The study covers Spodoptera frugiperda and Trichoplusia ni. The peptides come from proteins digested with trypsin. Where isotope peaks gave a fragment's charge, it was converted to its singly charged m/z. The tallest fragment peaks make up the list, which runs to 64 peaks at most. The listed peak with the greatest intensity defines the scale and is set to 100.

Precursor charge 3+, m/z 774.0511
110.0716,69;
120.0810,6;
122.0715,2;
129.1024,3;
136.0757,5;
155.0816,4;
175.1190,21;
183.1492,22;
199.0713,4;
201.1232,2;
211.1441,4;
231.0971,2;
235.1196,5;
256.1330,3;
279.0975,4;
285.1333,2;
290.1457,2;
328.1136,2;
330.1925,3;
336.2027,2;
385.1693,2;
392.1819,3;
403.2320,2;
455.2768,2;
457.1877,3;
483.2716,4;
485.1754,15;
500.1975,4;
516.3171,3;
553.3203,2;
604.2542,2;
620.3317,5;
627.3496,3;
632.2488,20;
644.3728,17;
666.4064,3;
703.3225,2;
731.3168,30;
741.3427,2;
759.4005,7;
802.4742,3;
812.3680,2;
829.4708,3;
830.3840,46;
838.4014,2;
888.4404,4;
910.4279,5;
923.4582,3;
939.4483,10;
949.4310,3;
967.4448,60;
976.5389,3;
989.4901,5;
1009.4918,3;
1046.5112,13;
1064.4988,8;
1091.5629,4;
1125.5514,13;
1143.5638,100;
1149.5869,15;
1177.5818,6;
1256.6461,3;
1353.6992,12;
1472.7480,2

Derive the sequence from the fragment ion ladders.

The precursor at m/z 774.0511 with charge 3+ has a neutral mass of 2319.131 Da.

y series read C-terminus first; origin at water plus a proton (19.018):
y1 175.1190: +156.1012 = R
y2 290.1457: +115.0267 = D
y3 403.2320: +113.0863 = L/I
y4 516.3171: +113.0851 = L/I
y5 644.3728: +128.0557 = Q
y6 759.4005: +115.0277 = D
y7 888.4404: +129.0399 = E
y8 989.4901: +101.0497 = T
y9 1046.5112: +57.0211 = G
y10 1143.5638: +97.0526 = P
y11 1256.6461: +113.0823 = L/I
y12 1353.6992: +97.0531 = P
Gap between the last y ion and the whole peptide (MH+): 966.44 = an unassigned stretch

b fragments, read from the N-terminus, starting with one proton (1.007):
b(n) 632.2488: +631.2415 = an unassigned stretch
b(n) 731.3168: +99.0680 = V
b(n) 830.3840: +99.0672 = V
b(n) 967.4448: +137.0608 = H
b(n) 1064.4988: +97.0540 = P
b(n) 1177.5818: +113.0830 = L/I

From these steps alone: {631.2415}VVHPLPGTEDQLLDR. Any L could be I.

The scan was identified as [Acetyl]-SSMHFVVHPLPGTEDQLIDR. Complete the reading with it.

The gap of 631.2415 is [Acetyl]-SSMHF, calculated 631.242.
Calculated mass 2319.132 Da; observed 2319.131 Da.

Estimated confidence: secure, 99%
Labelled peaks:
* 110.0716 = imm H
* 120.0810 = imm F
* 155.0816 = int(PG)
* 175.1190 = y1
* 183.1492 = int(PL-CO)
* 199.0713 = b2-H2O
* 211.1441 = int(PL)
* 231.0971 = int(TE)
* 235.1196 = int(HP)
* 285.1333 = int(HF)
* 290.1457 = y2
* 336.2027 = int(VVH)
* 385.1693 = int(PGTE)
* 403.2320 = y3
* 483.2716 = int(HFVV)
* 500.1975 = int(PGTED)
* 516.3171 = y4
* 604.2542 = a5
* 627.3496 = y5-NH3
* 632.2488 = b5
* 644.3728 = y5
* 703.3225 = a6
* 731.3168 = b6
* 759.4005 = y6
* 812.3680 = b7-H2O
* 830.3840 = b7
* 888.4404 = y7
* 939.4483 = a8
* 949.4310 = b8-H2O
* 967.4448 = b8
* 989.4901 = y8
* 1046.5112 = y9
* 1064.4988 = b9
* 1125.5514 = y10-H2O
* 1143.5638 = y10
* 1149.5869 = a10
* 1177.5818 = b10
* 1256.6461 = y11
* 1353.6992 = y12
* 1472.7480 = y13-H2O